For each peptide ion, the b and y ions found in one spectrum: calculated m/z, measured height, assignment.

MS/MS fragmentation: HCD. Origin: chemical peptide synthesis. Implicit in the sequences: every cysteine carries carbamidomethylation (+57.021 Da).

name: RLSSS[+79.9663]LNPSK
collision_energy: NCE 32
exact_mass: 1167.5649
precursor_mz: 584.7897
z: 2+
# mz | Rel. Int. (%) | annotation
1022.467 | 7 | b9
838.382 | 61 | b7
558.325 | 10 | y5
445.241 | 12 | y4
444.257 | 3 | b4
357.224 | 2 | b3
331.198 | 100 | y3
270.192 | 6 | b2
234.145 | 17 | y2
147.113 | 39 | y1
$$$$

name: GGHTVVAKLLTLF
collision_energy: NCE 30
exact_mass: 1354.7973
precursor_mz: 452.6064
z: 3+
# mz | Rel. Int. (%) | annotation
863.510 | 8 | b9
750.426 | 6 | b8
622.331 | 20 | b7
551.294 | 14 | b6
539.324 | 7 | b11 2+
488.801 | 8 | b10 2+
452.225 | 22 | b5
432.259 | 16 | b9 2+
375.716 | 4 | b8 2+
353.157 | 15 | b4
279.170 | 5 | y2
252.109 | 16 | b3
166.086 | 100 | y1
$$$$

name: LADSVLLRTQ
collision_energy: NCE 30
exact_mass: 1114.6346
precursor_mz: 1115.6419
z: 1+
# mz | Rel. Int. (%) | annotation
969.573 | 11 | b9
931.521 | 6 | y8
868.525 | 14 | b8
816.494 | 100 | y7
630.393 | 4 | y5
599.340 | 11 | b6
486.256 | 8 | b5
387.187 | 9 | b4
300.155 | 5 | b3
$$$$

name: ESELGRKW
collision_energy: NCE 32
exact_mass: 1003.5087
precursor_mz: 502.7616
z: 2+
# mz | Rel. Int. (%) | annotation
875.473 | 17 | y7
800.426 | 20 | b7
788.441 | 40 | y6
672.331 | 5 | b6
659.399 | 71 | y5
546.315 | 100 | y4
489.293 | 5 | y3
438.240 | 37 | y7 2+
400.717 | 12 | b7 2+
394.724 | 8 | y6 2+
346.124 | 10 | b3
333.192 | 7 | y2
330.203 | 24 | y5 2+
273.661 | 3 | y4 2+
217.082 | 16 | b2
205.097 | 18 | y1
$$$$

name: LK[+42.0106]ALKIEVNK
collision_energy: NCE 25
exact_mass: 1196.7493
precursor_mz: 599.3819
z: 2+
# mz | Rel. Int. (%) | annotation
1051.651 | 20 | b9
937.608 | 25 | b8
914.567 | 100 | y8
843.530 | 26 | y7
838.540 | 19 | b7
730.446 | 17 | y6
709.497 | 8 | b6
602.351 | 15 | y5
596.413 | 3 | b5
542.840 | 49 | y9 2+
526.329 | 6 | b9 2+
489.267 | 11 | y4
469.308 | 3 | b8 2+
468.318 | 14 | b4
457.787 | 6 | y8 2+
360.224 | 18 | y3
355.234 | 37 | b3
284.197 | 63 | b2
261.156 | 26 | y2
147.113 | 24 | y1
$$$$

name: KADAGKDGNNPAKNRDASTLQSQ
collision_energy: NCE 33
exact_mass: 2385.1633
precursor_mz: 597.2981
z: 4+
# mz | Rel. Int. (%) | annotation
1013.009 | 20 | b20 2+
1005.496 | 1 | y9
971.454 | 4 | b10
956.467 | 8 | b19 2+
905.943 | 2 | b18 2+
862.427 | 2 | b17 2+
857.411 | 3 | b9
826.909 | 2 | b16 2+
753.363 | 1 | y22 3+
747.372 | 21 | b22 3+
734.368 | 2 | y7
718.361 | 67 | b21 3+
691.345 | 1 | b14 2+
686.347 | 5 | b7
675.675 | 70 | b20 3+
637.980 | 43 | b19 3+
634.323 | 3 | b13 2+
604.298 | 6 | b18 3+
575.287 | 3 | b17 3+
571.320 | 5 | b6
570.276 | 6 | b12 2+
551.608 | 2 | b16 3+
534.757 | 5 | b11 2+
486.231 | 9 | b10 2+
443.225 | 2 | b5
429.209 | 3 | b9 2+
386.203 | 3 | b4
362.167 | 4 | y3
343.677 | 3 | b7 2+
315.166 | 15 | b3
234.108 | 100 | y2
200.139 | 7 | b2
147.076 | 80 | y1
$$$$

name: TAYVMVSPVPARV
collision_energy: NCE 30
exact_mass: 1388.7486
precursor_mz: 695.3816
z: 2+
# mz | Rel. Int. (%) | annotation
1217.671 | 7 | y11
1054.608 | 25 | y10
955.539 | 67 | y9
824.499 | 60 | y8
725.430 | 100 | y7
665.333 | 4 | b6
638.398 | 58 | y6
566.264 | 12 | b5
442.277 | 26 | y4
435.224 | 26 | b4
363.219 | 2 | y7 2+
336.155 | 59 | b3
173.092 | 10 | b2
$$$$

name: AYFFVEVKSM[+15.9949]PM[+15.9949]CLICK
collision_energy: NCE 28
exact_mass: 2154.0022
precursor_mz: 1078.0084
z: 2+
# mz | Rel. Int. (%) | annotation
1527.704 | 25 | y12
1299.593 | 25 | y10
1171.498 | 79 | y9
937.430 | 94 | y7
887.424 | 24 | y14 2+
856.424 | 68 | b7
757.356 | 68 | b6
693.342 | 19 | y5
628.313 | 28 | b5
529.245 | 23 | b4
420.228 | 20 | y3
382.176 | 60 | b3
307.143 | 100 | y2
235.108 | 23 | b2
147.113 | 15 | y1
$$$$

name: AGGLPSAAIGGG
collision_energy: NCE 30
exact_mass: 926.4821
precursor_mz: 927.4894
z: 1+
# mz | Rel. Int. (%) | annotation
852.457 | 2 | b11
795.436 | 6 | b10
742.409 | 3 | y9
738.414 | 29 | b9
629.325 | 100 | y8
625.330 | 88 | b8
554.293 | 35 | b7
532.273 | 2 | y7
483.256 | 7 | b6
445.241 | 5 | y6
396.224 | 13 | b5
374.203 | 4 | y5
303.166 | 5 | y4
299.171 | 27 | b4
190.082 | 3 | y3
186.087 | 5 | b3
$$$$

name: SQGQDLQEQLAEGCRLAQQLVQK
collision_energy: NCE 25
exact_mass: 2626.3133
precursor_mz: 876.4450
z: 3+
# mz | Rel. Int. (%) | annotation
1206.619 | 100 | y21 2+
1178.108 | 11 | y20 2+
1177.082 | 3 | b21 2+
1127.533 | 6 | b10
1114.079 | 44 | y19 2+
1056.565 | 22 | y18 2+
1000.023 | 44 | y17 2+
935.994 | 36 | y16 2+
886.390 | 3 | b8
807.443 | 11 | y14 2+
757.348 | 6 | b7
750.901 | 14 | y13 2+
715.383 | 8 | y12 2+
650.861 | 11 | y11 2+
629.289 | 8 | b6
516.205 | 8 | b5
401.178 | 8 | b4
275.171 | 3 | y2
273.119 | 8 | b3
216.098 | 44 | b2
$$$$

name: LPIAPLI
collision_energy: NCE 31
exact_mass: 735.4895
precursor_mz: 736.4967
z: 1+
# mz | Rel. Int. (%) | annotation
623.413 | 10 | y6
605.402 | 16 | b6
492.318 | 16 | b5
413.276 | 37 | y4
395.265 | 90 | b4
342.239 | 100 | y3
324.228 | 36 | b3
245.186 | 15 | y2
211.144 | 97 | b2
$$$$